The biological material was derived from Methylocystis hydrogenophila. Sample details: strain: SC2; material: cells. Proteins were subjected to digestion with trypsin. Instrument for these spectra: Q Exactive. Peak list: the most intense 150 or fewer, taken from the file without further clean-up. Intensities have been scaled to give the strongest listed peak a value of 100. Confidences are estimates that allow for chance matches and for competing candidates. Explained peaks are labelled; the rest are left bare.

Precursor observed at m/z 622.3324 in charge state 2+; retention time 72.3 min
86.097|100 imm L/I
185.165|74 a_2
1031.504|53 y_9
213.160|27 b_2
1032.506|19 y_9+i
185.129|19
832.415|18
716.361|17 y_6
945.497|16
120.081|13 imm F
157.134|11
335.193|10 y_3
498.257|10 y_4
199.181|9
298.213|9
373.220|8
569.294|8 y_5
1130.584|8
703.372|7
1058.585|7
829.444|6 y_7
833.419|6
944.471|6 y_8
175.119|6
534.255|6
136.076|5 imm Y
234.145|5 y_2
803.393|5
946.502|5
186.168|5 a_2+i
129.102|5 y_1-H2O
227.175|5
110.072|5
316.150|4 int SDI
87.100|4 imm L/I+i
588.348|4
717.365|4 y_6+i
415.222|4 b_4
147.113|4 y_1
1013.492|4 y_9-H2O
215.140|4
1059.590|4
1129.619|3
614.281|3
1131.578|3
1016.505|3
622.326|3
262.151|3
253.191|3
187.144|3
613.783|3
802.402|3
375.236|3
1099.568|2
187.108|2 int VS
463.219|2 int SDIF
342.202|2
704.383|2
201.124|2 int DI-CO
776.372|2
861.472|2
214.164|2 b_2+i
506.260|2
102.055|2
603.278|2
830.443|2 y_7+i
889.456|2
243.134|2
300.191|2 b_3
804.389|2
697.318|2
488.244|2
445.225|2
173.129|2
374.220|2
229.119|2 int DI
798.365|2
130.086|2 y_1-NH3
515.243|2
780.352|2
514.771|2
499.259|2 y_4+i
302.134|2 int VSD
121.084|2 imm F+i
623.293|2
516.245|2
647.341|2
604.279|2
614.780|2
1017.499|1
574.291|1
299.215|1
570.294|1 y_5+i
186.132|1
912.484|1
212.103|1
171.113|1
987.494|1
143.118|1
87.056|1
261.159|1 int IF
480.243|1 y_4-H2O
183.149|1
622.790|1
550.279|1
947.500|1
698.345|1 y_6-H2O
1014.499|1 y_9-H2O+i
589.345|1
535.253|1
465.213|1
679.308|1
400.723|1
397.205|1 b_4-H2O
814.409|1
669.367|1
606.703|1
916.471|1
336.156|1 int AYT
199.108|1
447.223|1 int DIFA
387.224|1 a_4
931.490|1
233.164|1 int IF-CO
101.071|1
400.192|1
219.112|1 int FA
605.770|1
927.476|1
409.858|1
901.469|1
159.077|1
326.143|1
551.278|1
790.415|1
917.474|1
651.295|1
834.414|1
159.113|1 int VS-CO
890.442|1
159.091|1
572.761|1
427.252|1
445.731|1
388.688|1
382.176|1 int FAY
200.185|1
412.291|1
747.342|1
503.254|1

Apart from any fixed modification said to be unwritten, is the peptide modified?
Nope.

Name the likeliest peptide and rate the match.
IVSDIFAYTSK, probability 99%

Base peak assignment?
The ion imm L/I accounts for m/z 86.097: the immonium ion of leucine or isoleucine.

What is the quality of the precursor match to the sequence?
The calculated value is m/z 622.3321, and the resulting error is +0.5 ppm.

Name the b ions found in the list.
b2, b3 and b4.

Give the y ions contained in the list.
y1, y2, y3, y4, y5, y6, y7, y8 and y9.